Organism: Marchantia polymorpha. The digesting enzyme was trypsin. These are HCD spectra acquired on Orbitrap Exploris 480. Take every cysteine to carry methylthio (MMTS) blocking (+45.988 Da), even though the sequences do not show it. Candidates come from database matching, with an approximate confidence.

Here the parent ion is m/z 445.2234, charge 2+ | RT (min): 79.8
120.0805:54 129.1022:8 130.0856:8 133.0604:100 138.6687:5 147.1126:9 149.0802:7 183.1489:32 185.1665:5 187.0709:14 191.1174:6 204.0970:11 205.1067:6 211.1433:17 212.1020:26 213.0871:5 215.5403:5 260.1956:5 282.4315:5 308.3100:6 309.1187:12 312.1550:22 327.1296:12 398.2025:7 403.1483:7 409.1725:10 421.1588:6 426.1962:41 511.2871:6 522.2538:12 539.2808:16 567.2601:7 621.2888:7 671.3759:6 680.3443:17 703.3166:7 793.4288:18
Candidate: NPDVIFAN
Probability: 99%
Modifications: none | Theoretical neutral mass: 888.4341 Da | Intensity explained: 64% | Bonds covered: 6 of 7 | Protein: LysM domain-containing protein (AXG93_4448s1050, A0A176VD03) | Residues: 1747-1754 | Species: Marchantia polymorpha | Precursor neutral mass: 888.432 Da | Peptide ends: one end was not made by the enzyme | Residues whose order the peaks leave open: N1-P2
Peak annotations:
- y1, 133.06
- y2, 204.10
- b2, 212.10
- b3, 327.13
- b4, 426.20
- b5, 539.28
- y2-NH3, 187.07
- b3-H2O, 309.12
- b4-NH3, 409.17
- b5-NH3, 522.25
- a4, 398.20
- a5, 511.29
- int PD, 213.09
- int PDV, 312.16
- imm F, 120.08